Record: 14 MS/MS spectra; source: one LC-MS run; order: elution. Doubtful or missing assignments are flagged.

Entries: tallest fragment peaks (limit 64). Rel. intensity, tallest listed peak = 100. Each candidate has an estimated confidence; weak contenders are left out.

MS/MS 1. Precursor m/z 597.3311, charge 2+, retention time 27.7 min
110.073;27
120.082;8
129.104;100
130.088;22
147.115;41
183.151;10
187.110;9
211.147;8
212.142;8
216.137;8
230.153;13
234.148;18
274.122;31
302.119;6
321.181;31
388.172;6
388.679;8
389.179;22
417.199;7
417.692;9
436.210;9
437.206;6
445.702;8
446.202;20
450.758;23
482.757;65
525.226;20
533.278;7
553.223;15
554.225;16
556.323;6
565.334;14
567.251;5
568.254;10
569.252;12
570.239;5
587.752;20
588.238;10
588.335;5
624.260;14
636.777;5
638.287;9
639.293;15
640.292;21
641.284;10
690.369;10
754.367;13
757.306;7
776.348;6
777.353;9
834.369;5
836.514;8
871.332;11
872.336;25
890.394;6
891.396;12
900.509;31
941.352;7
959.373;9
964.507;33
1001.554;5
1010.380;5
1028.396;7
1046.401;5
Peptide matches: {"KTPIIM[Oxidation]M[Oxidation]TAR": "90%"}
Share of listed intensity explained: 26%
Fragment annotation:
641.284 → y5
754.367 → y6
964.507 → y8
482.757 → y8^2
533.278 → y9^2
230.153 → b2
624.260 → y5-NH3
690.369 → y6-CH4SO
900.509 → y8-CH4SO
450.758 → y8-CH4SO^2
1001.554 → y9-CH4SO
212.142 → b2-H2O
565.334 → prec-CH4SO^2

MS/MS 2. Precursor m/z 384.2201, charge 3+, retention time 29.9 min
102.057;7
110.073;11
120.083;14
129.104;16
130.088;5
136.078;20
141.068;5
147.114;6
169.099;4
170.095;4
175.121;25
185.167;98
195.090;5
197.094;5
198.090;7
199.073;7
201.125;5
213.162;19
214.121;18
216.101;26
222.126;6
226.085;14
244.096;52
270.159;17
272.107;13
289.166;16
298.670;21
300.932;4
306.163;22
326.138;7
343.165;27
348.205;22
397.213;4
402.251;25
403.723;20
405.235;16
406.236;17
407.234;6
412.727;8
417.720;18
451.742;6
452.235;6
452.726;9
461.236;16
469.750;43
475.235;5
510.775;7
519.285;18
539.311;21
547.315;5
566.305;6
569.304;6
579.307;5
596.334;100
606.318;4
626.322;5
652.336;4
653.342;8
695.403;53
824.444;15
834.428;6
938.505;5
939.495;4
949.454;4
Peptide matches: {"IVNEVGHINR": "99%"}
Share of listed intensity explained: 71%
Fragment annotation:
175.121 → y1
289.166 → y2
402.251 → y3
539.311 → y4
270.159 → y4^2
596.334 → y5
298.670 → y5^2
695.403 → y6
348.205 → y6^2
824.444 → y7
412.727 → y7^2
469.750 → y8^2
519.285 → y9^2
213.162 → b2
579.307 → y5-NH3
403.723 → y7-H2O^2
461.236 → y8-NH3^2
510.775 → y9-NH3^2
185.167 → a2
195.090 → int GH
214.121 → int VN
216.101 → int NE-CO
226.085 → int NE-H2O
244.096 → int NE
343.165 → int VNE
102.057 → immonium E
110.073 → immonium H

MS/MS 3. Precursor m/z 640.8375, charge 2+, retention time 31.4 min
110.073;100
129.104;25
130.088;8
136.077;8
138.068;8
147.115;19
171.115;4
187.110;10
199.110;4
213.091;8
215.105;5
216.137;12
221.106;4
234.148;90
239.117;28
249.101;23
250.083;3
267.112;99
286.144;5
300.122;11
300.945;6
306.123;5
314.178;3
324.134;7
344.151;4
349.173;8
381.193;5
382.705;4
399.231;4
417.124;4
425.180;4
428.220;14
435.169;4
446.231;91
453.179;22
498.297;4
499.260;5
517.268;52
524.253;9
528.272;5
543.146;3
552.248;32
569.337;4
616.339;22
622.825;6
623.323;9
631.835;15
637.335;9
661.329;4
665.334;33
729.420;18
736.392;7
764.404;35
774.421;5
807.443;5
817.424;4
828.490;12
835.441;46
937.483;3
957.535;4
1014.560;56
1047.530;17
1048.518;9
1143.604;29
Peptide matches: {"HEGEVIVAPDSK": "99%"}
Share of listed intensity explained: 88%
Fragment annotation:
147.115 → y1
234.148 → y2
349.173 → y3
446.231 → y4
517.268 → y5
616.339 → y6
729.420 → y7
828.490 → y8
957.535 → y9
1014.560 → y10
1143.604 → y11
267.112 → b2
324.134 → b3
453.179 → b4
552.248 → b5
665.334 → b6
764.404 → b7
382.705 → b7^2
835.441 → b8
1047.530 → b10
129.104 → y1-H2O
130.088 → y1-NH3
216.137 → y2-H2O
428.220 → y4-H2O
499.260 → y5-H2O
249.101 → b2-H2O
306.123 → b3-H2O
435.169 → b4-H2O
817.424 → b8-H2O
239.117 → a2
524.253 → a5
637.335 → a6
807.443 → a8
631.835 → prec-H2O^2
171.115 → int VA
213.091 → int PD
286.144 → int GEV
300.122 → int PDS
399.231 → int GEVI
110.073 → immonium H

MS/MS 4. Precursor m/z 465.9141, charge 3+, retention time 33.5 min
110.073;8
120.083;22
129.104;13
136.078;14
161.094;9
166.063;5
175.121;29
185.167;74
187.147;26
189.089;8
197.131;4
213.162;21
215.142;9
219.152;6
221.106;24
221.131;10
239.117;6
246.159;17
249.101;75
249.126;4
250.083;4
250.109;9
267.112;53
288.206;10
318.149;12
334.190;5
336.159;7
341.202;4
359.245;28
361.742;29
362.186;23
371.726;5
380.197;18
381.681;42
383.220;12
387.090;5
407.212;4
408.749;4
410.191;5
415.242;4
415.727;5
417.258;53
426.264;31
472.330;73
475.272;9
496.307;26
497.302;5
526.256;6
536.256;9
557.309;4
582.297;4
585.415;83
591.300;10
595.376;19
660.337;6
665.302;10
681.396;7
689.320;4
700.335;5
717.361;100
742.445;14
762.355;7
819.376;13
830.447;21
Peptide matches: {"TLATYKGEELDR": "60%"}
Fragment annotation:
175.121 → y1
591.300 → y10^2
215.142 → b2
700.335 → y6-H2O
582.297 → y10-H2O^2
197.131 → b2-H2O
187.147 → a2
136.078 → immonium Y

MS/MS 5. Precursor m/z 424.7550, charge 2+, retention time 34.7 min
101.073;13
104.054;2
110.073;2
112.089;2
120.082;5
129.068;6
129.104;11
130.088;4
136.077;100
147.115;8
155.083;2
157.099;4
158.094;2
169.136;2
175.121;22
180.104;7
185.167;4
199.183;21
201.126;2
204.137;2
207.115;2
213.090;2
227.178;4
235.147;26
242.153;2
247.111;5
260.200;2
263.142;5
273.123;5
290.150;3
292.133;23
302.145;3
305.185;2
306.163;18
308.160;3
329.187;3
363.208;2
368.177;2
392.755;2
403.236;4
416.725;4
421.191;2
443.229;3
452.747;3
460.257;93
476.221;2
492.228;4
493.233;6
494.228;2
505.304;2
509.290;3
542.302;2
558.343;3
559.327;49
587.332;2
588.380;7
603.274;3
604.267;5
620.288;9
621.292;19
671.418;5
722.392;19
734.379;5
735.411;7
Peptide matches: {"IM[Oxidation]SQLIK": "90%"}
Share of listed intensity explained: 11%
Fragment annotation:
147.115 → y1
260.200 → y2
588.380 → y5
735.411 → y6
476.221 → b4
129.104 → y1-H2O
130.088 → y1-NH3
671.418 → y6-CH4SO
392.755 → prec-CH4SO^2
101.073 → immonium Q
104.054 → immonium M

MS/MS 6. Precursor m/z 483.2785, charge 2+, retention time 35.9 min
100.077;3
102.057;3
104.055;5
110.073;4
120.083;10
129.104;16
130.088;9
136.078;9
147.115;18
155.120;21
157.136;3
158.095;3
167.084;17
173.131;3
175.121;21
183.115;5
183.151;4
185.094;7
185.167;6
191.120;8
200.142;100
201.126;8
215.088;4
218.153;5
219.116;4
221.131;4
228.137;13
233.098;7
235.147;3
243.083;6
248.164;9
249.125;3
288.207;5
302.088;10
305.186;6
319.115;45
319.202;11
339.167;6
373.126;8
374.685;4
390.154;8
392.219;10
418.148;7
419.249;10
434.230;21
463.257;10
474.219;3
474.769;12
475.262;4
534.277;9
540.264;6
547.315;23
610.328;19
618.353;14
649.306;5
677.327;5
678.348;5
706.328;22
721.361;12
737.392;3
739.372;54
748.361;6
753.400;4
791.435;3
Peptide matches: {"RLYNMIR": "90%"}
Share of listed intensity explained: 10%
Fragment annotation:
175.121 → y1
288.207 → y2
419.249 → y3
678.348 → b5
791.435 → b6
158.095 → y1-NH3
474.769 → prec-NH3^2
104.055 → immonium M
136.078 → immonium Y

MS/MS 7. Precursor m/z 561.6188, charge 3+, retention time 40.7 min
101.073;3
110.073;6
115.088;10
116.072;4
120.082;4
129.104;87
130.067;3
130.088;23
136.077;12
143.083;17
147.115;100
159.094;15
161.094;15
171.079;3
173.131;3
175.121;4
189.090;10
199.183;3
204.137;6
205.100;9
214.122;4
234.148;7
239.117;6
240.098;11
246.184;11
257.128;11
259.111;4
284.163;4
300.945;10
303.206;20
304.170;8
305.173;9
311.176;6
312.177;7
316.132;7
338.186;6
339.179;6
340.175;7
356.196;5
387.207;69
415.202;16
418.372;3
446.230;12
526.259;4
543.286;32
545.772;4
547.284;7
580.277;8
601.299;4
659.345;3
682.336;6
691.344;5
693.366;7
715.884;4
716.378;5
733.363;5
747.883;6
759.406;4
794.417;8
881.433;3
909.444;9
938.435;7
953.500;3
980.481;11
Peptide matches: {"TSLYQHGTLAM[Oxidation]LM[Oxidation]GK": "90%"}
Share of listed intensity explained: 41%
Fragment annotation:
147.115 → y1
204.137 → y2
682.336 → y6
953.500 → y9
545.772 → y10^2
691.344 → y12^2
747.883 → y13^2
189.090 → b2
129.104 → y1-H2O
130.088 → y1-NH3
659.345 → y12-CH4SO^2
715.884 → y13-CH4SO^2
171.079 → b2-H2O
284.163 → b3-H2O
601.299 → b11-H2O^2
161.094 → a2
101.073 → immonium Q
110.073 → immonium H
136.077 → immonium Y
Likely co-fragmented peptide: AAADTLEFER, 2+, precursor 561.78. Ions: b2 143.083, y1 175.121, b3 214.122, b6 543.286, y4 580.277, y5 693.366, y6 794.417, y7 909.444, y8 980.481

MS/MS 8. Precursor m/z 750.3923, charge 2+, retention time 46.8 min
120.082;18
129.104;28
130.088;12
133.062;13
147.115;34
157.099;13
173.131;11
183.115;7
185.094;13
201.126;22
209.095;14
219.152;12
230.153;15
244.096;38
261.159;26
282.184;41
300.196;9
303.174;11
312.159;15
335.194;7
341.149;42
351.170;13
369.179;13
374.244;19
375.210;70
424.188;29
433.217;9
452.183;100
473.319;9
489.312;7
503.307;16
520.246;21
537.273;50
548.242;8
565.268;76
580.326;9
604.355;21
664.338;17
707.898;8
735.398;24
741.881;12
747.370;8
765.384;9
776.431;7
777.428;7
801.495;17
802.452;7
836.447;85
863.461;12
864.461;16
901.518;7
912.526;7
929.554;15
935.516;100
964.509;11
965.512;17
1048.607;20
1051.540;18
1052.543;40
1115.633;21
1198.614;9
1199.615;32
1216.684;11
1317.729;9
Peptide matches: {"[Gln->pyro-Glu]-QPDQIVTMTKPMK": "99%"}
Share of listed intensity explained: 60%
Fragment annotation:
147.115 → y1
375.210 → y3
503.307 → y4
604.355 → y5
735.398 → y6
836.447 → y7
935.516 → y8
1048.607 → y9
209.095 → b2
452.183 → b4
565.268 → b5
664.338 → b6
765.384 → b7
129.104 → y1-H2O
130.088 → y1-NH3
580.326 → y10-NH3^2
548.242 → b5-NH3
747.370 → b7-H2O
424.188 → a4
537.273 → a5
741.881 → prec-NH3^2
230.153 → int TK
244.096 → int DQ
341.149 → int PDQ
433.217 → int VTMT
Likely co-fragmented peptide: LSVFSTSTADQTIK, 2+, precursor 749.40. Ions: b2 201.126, b3 300.196, y4 489.312, y8 863.461, y9 964.509, y10 1051.540, y11 1198.614

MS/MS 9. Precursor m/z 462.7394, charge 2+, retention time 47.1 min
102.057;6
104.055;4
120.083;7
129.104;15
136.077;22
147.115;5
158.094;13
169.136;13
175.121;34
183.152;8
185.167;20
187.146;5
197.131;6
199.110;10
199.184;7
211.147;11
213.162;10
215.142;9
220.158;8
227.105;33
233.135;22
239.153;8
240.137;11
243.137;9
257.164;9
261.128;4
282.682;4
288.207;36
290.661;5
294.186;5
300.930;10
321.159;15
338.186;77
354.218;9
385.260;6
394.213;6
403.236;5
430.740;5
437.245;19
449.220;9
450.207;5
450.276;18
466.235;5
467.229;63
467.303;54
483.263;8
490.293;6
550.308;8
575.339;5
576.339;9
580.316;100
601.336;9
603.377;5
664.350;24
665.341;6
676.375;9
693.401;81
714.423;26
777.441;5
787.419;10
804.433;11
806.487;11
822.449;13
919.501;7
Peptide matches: {"M[Oxidation]LNFDLR": "99%"}
Share of listed intensity explained: 17%
Fragment annotation:
175.121 → y1
288.207 → y2
403.236 → y3
550.308 → y4
664.350 → y5
777.441 → y6
261.128 → b2
158.094 → y1-NH3
197.131 → b2-CH4SO
233.135 → a2
430.740 → prec-CH4SO^2
104.055 → immonium M
120.083 → immonium F

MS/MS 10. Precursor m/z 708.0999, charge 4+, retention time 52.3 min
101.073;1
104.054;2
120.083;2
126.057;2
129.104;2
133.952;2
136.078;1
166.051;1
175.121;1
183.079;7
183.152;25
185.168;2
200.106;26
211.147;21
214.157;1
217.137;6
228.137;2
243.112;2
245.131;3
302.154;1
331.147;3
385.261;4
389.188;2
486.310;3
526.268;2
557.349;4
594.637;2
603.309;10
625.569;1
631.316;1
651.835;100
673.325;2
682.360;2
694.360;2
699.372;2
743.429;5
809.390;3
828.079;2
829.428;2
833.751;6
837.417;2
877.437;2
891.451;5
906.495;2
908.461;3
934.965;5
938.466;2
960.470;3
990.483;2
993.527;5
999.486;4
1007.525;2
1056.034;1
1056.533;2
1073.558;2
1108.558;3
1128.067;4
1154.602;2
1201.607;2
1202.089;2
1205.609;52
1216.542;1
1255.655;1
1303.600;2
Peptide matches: {"AQMPFGSIESPADDKTFVVDEDRFK": "99%"}
Share of listed intensity explained: 27%
Fragment annotation:
694.360 → y5
809.390 → y6
908.461 → y7
1007.525 → y8
1154.602 → y9
1255.655 → y10
891.451 → y15^2
594.637 → y15^3
934.965 → y16^2
999.486 → y17^2
1056.034 → y18^2
1128.067 → y20^2
1201.607 → y21^2
833.751 → y22^3
625.569 → y22^4
877.437 → y23^3
200.106 → b2
331.147 → b3
129.104 → y1-H2O
217.137 → y3-NH3^2
990.483 → y17-H2O^2
183.079 → b2-NH3
302.154 → int PFG
389.188 → int PFGS
631.316 → int PFGSIE
101.073 → immonium Q
104.054 → immonium M
120.083 → immonium F
1056.533 → y18^2 iso1
Likely co-fragmented peptide: LPPDSYWATPLR, 2+, precursor 708.38. Ions: y1 175.121, b2 211.147, y3 385.261, y4 486.310, y5 557.349, b6 673.325, y6 743.429, y7 906.495, y8 993.527, y9 1108.558, y10 1205.609

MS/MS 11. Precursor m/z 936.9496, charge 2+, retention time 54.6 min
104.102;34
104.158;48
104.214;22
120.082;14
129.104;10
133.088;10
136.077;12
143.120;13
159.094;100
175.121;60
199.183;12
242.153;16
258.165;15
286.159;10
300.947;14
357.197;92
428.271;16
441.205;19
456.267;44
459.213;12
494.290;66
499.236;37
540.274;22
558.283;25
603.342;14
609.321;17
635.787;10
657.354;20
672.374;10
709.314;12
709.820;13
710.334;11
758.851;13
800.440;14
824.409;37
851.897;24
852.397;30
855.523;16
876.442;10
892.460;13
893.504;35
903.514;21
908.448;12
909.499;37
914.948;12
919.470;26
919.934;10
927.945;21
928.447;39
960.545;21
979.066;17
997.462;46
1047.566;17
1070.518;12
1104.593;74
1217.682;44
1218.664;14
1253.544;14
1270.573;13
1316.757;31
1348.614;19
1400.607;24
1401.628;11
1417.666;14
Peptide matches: {"GIWVFGTDMAGEDYRR": "99%"}
Share of listed intensity explained: 50%
Fragment annotation:
175.121 → y1
494.290 → y3
609.321 → y4
997.462 → y8
499.236 → y8^2
1270.573 → y11
635.787 → y11^2
709.314 → y12^2
758.851 → y13^2
851.897 → y14^2
908.448 → y15^2
357.197 → b3
456.267 → b4
603.342 → b5
876.442 → b8
1253.544 → y11-NH3
1400.607 → y12-NH3
143.120 → a2
428.271 → a4
927.945 → prec-H2O^2
928.447 → prec-NH3^2
258.165 → int WV-CO
286.159 → int WV
120.082 → immonium F
136.077 → immonium Y
159.094 → immonium W
709.820 → y12^2 iso1
852.397 → y14^2 iso1

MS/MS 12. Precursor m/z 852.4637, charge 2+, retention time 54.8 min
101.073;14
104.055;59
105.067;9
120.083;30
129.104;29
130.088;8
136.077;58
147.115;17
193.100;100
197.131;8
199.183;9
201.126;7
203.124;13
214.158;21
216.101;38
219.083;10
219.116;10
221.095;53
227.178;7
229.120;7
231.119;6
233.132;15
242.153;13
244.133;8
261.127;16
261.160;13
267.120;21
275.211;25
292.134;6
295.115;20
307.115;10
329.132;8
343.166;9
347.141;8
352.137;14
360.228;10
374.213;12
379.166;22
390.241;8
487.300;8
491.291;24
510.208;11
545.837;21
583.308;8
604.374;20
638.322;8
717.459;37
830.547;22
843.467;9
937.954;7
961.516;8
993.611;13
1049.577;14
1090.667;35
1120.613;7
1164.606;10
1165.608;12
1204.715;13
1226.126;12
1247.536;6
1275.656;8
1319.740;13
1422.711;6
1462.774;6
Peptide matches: {"QIVENAGFEGSVIVNK": "90%"}
Share of listed intensity explained: 18%
Fragment annotation:
147.115 → y1
261.160 → y2
360.228 → y3
1049.577 → y10
1120.613 → y11
1462.774 → y14
242.153 → b2
129.104 → y1-H2O
130.088 → y1-NH3
244.133 → y2-NH3
638.322 → b6-NH3
101.073 → a1
214.158 → a2
120.083 → immonium F

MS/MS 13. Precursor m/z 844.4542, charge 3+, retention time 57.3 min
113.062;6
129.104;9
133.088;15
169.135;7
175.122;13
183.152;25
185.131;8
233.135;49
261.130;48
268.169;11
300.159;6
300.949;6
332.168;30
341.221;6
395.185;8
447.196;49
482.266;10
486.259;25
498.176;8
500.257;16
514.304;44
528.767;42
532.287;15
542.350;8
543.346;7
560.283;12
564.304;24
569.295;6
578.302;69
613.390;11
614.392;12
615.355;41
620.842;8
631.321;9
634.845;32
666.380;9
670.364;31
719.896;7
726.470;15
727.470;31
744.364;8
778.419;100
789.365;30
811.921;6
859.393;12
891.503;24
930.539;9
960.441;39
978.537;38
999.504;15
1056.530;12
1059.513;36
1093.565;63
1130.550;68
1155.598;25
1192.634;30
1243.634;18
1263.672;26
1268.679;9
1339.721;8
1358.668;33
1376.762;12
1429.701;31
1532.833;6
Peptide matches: {"QLRDEM[Oxidation]PIGVLAVDSIYTPIER": "99%"}
Share of listed intensity explained: 51%
Fragment annotation:
175.122 → y1
514.304 → y4
615.355 → y5
778.419 → y6
891.503 → y7
978.537 → y8
1093.565 → y9
1192.634 → y10
1263.672 → y11
1376.762 → y12
789.365 → b6
395.185 → b6^2
999.504 → b8
500.257 → b8^2
1056.530 → b9
528.767 → b9^2
1155.598 → b10
578.302 → b10^2
1268.679 → b11
634.845 → b11^2
1339.721 → b12
670.364 → b12^2
719.896 → b13^2
569.295 → b10-H2O^2
811.921 → b15-H2O^2
185.131 → int LA
268.169 → int PIG
341.221 → int GVLA
Likely co-fragmented peptide: M[Oxidation]LADIAVTDFDTFSK, 2+, precursor 845.42. Ions: b2 261.130, b3 332.168, b4 447.196, y4 482.266, b5 560.283, b6 631.321, y6 744.364, y7 859.393, y8 960.441, y9 1059.513, y10 1130.550, y11 1243.634, y12 1358.668, y13 1429.701

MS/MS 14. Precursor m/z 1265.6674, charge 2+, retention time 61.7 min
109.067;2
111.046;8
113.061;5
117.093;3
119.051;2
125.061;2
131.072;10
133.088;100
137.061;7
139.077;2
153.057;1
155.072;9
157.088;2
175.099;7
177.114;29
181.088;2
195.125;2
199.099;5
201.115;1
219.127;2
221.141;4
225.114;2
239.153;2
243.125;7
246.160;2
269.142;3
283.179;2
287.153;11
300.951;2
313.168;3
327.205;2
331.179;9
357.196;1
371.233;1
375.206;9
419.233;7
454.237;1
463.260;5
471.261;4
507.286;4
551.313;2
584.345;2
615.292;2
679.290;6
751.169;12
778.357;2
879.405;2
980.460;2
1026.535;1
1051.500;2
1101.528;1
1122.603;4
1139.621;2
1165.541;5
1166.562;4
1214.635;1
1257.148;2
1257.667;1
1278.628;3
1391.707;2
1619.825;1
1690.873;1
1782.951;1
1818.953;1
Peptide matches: {"ALTNALQQADLLINATTVGM[Oxidation]NDAR": "90%"}
Share of listed intensity explained: 14%
Fragment annotation:
246.160 → y2
679.290 → y6
778.357 → y7
879.405 → y8
980.460 → y9
1051.500 → y10
1165.541 → y11
1278.628 → y12
1391.707 → y13
1619.825 → y15
1690.873 → y16
471.261 → b5
584.345 → b6
1026.535 → b10
1139.621 → b11
615.292 → y6-CH4SO
1214.635 → y12-CH4SO
454.237 → b5-NH3
1122.603 → b11-NH3
1257.148 → prec-NH3^2

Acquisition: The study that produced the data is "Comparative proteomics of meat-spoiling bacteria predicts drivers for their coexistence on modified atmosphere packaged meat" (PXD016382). The sample: material: bacterial cells; medium: meat simulation medium; time: exponential growth phase. The proteins had been digested by trypsin. Recorded with HCD fragmentation (instrument: Q Exactive HF-X).